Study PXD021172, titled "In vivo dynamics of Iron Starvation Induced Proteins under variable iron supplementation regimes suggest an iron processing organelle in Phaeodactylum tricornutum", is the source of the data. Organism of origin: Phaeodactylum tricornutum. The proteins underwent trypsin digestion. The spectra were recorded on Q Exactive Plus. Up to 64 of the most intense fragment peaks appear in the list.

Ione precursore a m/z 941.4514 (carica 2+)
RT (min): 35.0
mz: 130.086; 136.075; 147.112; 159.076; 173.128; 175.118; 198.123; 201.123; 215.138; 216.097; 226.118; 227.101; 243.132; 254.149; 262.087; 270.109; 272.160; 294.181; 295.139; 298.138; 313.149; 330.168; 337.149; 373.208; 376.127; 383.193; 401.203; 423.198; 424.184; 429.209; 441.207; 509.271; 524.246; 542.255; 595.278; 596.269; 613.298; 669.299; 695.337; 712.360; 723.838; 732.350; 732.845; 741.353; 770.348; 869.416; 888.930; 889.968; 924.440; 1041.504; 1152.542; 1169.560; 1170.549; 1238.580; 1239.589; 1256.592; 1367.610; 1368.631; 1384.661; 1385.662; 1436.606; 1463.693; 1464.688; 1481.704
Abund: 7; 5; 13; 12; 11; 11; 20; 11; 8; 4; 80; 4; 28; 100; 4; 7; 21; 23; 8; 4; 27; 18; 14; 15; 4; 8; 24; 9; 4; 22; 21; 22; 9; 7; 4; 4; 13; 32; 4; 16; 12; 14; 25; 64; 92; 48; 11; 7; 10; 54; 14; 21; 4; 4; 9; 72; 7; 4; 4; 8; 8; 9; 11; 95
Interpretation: ASLEPQSQTAVTC[Carbamidomethyl]SQFK (99%)
Mods: carbamidomethylation on C13 | Backbone bonds with an ion: 13 of 16 | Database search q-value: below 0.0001 | Observed mass: 1880.888 Da | Residues whose order the peaks leave open: A1-S2, T9-A10, S14-Q15
Fragment assignments: 147.112 y1; 294.181 y2; 509.271 y4; 669.299 y5; 770.348 y6; 869.416 y7; 1041.504 y9; 1169.560 y10; 1256.592 y11; 1384.661 y12; 1481.704 y13; 741.353 y13^2; 159.076 b2; 272.160 b3; 401.203 b4; 130.086 y1-17; 1152.542 y10-17; 1238.580 y11-18; 1463.693 y13-18; 1464.688 y13-17; 732.350 y13-18^2; 732.845 y13-17^2; 254.149 b3-18; 383.193 b4-18; 695.337 b7-18; 924.440 b9-18; 373.208 a4; 173.128 int SL-28; 198.123 int PQ-28; 201.123 int SL; 215.138 int LE-28; 216.097 int QS; 226.118 int PQ; 227.101 int EP; 243.132 int LE; 262.087 int TC[Carbamidomethyl]; 295.139 int PQS-18; 313.149 int PQS; 376.127 int C[Carbamidomethyl]SQ; 441.207 int PQSQ; 542.255 int PQSQT